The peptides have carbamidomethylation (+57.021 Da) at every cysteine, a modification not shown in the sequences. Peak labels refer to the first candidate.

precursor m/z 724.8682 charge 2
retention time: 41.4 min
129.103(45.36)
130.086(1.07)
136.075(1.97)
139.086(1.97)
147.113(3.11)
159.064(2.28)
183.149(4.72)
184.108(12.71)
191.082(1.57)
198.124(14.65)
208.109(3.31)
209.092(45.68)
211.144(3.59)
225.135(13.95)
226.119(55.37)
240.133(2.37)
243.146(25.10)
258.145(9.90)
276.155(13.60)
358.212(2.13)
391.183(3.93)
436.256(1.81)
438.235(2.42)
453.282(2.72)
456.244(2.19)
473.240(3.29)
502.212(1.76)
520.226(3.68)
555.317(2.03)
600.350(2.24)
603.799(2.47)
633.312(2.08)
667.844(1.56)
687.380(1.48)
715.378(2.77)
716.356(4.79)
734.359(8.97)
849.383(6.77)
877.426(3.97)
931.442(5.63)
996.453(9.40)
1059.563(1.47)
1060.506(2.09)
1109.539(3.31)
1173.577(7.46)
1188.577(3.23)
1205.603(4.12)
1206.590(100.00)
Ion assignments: 147.11 (y1 +K), 276.16 (y2 +E), 391.18 (y3 +D), 520.23 (y4 +Q(deam)), 633.31 (y5 +I), 734.36 (y6 +T), 849.38 (y7 +D), 996.45 (y8 +F), 1109.54 (y9 +L), 1206.59 (y10 +P), 603.80 (y10^2), 667.84 (y11^2 +K), 243.15 (b2 +NK), 453.28 (b4 +PL), 600.35 (b5 +F), 715.38 (b6 +D), 1173.58 (b10), 129.10 (y1-H2O), 130.09 (y1-NH3), 258.15 (y2-H2O), 502.21 (y4-H2O), 1188.58 (y10-H2O), 225.14 (b2-H2O), 226.12 (b2-NH3), 436.26 (b4-NH3), 687.38 (a6), 716.36 (prec-NH3^2), 183.15 (int. PL-CO), 211.14 (int. PL), 358.21 (int. PLF), 473.24 (int. PLFD)
Peptide matches: {"NKPLFDTIQ(deam)DEK": "confident, 99%"}
Precursor mass error: +1.6 ppm; Explained intensity: 76%; Backbone bonds with an ion: 11 of 11; Observed mass: 1447.722 Da

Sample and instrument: Source organism: Homo sapiens. The proteins had been digested by trypsin. For these spectra the fragmentation method was HCD.